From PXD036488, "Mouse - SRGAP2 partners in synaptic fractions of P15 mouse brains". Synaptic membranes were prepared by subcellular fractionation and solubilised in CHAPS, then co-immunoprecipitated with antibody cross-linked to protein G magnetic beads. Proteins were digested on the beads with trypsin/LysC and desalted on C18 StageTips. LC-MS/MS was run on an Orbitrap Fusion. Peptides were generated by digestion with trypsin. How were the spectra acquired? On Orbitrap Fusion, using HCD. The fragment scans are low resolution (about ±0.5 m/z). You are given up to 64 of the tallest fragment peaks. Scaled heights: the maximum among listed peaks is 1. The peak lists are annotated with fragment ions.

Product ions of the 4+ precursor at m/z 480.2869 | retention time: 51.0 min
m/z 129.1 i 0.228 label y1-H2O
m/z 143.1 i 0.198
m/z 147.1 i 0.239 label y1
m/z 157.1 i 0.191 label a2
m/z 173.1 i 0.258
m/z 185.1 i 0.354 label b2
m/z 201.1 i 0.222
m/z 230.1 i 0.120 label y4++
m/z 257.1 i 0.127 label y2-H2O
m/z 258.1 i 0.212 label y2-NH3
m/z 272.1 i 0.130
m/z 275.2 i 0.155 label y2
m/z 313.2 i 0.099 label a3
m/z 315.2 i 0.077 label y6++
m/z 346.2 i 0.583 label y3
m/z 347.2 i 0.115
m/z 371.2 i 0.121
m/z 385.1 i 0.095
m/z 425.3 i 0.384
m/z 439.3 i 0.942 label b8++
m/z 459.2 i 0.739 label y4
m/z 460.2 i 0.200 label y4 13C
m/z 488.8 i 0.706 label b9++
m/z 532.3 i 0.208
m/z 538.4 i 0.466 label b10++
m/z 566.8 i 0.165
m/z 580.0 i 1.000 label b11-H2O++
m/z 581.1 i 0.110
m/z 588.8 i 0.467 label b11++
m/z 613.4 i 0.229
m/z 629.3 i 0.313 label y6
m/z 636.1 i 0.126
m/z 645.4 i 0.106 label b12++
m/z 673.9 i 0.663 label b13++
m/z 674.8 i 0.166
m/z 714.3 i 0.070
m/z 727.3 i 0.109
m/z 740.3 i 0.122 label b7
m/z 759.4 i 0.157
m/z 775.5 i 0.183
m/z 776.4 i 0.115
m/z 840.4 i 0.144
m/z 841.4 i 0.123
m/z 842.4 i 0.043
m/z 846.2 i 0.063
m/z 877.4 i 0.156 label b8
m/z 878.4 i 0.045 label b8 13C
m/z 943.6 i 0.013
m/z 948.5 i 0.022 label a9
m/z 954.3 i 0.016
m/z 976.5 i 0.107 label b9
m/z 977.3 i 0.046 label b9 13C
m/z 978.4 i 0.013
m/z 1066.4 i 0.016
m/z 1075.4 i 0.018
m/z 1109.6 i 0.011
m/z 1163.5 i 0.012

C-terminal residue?
Lysine (K)

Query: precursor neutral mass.
Evaluating 4 × (m/z − 1.00728) gives 1917.118 Da.

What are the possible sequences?
AIRLNDGHVVTLGLLAQK 0.99

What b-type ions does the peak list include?
b2, b7, b8, b9, b10, b11, b12 and b13.

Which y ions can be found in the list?
y1, y2, y3, y4 and y6.

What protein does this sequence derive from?
Ras-specific guanine nucleotide-releasing factor 1 (Rasgrf1, P27671), residues 4 to 21 (other genes whose proteins hold it: 1).

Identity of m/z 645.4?
The m/z 645.4 peak is b12++, meaning the first 12 residues (AIRLNDGHVVTL), charge 2+.